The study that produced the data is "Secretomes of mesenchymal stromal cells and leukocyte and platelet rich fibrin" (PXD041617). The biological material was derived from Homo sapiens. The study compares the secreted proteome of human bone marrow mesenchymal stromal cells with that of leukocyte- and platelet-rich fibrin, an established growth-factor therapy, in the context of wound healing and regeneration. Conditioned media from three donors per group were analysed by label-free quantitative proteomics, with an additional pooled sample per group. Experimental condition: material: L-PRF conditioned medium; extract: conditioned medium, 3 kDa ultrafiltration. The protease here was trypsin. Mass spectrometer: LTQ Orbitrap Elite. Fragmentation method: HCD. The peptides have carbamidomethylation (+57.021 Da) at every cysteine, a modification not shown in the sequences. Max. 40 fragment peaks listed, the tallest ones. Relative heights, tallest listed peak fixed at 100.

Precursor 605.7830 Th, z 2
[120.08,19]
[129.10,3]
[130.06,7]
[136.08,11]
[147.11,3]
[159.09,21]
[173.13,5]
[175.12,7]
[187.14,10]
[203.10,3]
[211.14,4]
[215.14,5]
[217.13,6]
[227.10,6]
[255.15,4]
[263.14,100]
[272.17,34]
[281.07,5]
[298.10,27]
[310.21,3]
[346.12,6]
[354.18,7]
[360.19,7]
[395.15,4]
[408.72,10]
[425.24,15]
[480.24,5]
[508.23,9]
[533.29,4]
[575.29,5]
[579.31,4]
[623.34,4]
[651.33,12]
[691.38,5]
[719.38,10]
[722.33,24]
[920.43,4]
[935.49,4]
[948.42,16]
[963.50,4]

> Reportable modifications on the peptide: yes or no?
The answer is no.

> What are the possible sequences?
CHPLVDPEPF
Chance of being right: 0.99
Close rivals: none

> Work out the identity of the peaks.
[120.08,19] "immonium F"
[129.10,3] "?"
[130.06,7] "?"
[136.08,11] "?"
[147.11,3] "?"
[159.09,21] "?"
[173.13,5] "?"
[175.12,7] "?"
[187.14,10] "?"
[203.10,3] "?"
[211.14,4] "int(PL)"
[215.14,5] "?"
[217.13,6] "?"
[227.10,6] "int(PE)"
[255.15,4] "?"
[263.14,100] "y2+"
[272.17,34] "?"
[281.07,5] "?"
[298.10,27] "b2+"
[310.21,3] "int(PLV)"
[346.12,6] "?"
[354.18,7] "?"
[360.19,7] "?"
[395.15,4] "b3+"
[408.72,10] "?"
[425.24,15] "int(PLVD)"
[480.24,5] "a4+"
[508.23,9] "b4+"
[533.29,4] "?"
[575.29,5] "?"
[579.31,4] "?"
[623.34,4] "?"
[651.33,12] "int(PLVDPE)"
[691.38,5] "?"
[719.38,10] "?"
[722.33,24] "b6+"
[920.43,4] "a8+"
[935.49,4] "?"
[948.42,16] "b8+"
[963.50,4] "?"

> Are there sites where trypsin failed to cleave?
No missed sites.